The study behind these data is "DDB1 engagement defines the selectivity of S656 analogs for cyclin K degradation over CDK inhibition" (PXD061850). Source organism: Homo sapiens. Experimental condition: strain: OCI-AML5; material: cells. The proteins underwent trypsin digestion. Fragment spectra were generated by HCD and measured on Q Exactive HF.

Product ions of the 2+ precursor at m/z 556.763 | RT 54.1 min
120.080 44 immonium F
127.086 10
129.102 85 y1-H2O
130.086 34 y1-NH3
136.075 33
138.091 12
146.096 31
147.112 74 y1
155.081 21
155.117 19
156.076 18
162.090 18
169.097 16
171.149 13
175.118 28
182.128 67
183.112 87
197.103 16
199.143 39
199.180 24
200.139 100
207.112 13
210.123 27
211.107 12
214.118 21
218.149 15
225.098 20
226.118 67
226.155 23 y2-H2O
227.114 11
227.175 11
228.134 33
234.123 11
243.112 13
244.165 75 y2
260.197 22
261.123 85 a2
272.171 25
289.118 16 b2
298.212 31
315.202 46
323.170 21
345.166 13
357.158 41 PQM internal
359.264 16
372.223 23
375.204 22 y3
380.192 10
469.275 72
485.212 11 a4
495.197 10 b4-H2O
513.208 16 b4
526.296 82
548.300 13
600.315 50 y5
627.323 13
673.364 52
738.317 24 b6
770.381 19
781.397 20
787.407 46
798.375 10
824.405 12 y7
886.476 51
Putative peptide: [Delta:H(2)C(2)]-DFSHPQMPK
Match confidence: 80%
Runners-up: none of these [20%]
Observed mass: 1111.511 Da